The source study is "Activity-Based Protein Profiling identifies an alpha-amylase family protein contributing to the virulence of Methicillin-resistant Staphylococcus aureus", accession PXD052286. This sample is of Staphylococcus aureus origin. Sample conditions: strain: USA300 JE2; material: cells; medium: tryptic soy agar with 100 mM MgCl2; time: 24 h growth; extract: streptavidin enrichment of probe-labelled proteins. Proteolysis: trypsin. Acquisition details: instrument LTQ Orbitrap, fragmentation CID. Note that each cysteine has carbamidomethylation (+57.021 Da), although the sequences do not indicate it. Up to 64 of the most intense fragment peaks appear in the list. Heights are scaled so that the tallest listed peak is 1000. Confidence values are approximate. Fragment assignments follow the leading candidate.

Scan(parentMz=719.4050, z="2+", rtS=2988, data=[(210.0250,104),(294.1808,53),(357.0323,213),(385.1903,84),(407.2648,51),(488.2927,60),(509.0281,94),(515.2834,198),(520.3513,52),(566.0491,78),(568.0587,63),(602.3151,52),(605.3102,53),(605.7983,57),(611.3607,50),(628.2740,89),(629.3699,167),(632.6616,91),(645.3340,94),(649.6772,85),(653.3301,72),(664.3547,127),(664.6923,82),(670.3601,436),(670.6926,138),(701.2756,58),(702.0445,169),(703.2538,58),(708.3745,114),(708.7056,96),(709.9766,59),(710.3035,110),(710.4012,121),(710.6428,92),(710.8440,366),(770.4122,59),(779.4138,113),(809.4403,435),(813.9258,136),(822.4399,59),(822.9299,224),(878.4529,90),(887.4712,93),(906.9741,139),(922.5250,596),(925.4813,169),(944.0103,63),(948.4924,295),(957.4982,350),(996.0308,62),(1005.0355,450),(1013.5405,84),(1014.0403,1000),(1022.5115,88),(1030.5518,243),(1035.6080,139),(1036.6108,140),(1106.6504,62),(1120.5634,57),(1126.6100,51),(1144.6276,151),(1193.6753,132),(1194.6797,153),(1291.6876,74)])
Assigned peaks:
294.1808: y2 +FK
407.2648: y3 +L
520.3513: y4 +L
809.4403: y7 +SDS
922.5250: y8 +I
1035.6080: y9 +I
1106.6504: y10 +A
1193.6753: y11 +S
629.3699: b6
1144.6276: b11
1291.6876: b12 +F
385.1903: b4-18
611.3607: b6-18
1013.5405: b10-18
1126.6100: b11-18
710.4012: prec-18^2
1036.6108: y9 iso1
1194.6797: y11 iso1
Match: MLSAIISDSLLFK (99%)
Molecular formula: C66H112N14O19S | Theoretical neutral mass: 1436.7949 Da | Error: +0.4 ppm | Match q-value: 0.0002 | Organism: Staphylococcus aureus | Precursor neutral mass: 1436.795 Da | Specificity: one end was not made by the enzyme | Residues the ladder does not order: M1-L2, S7-S9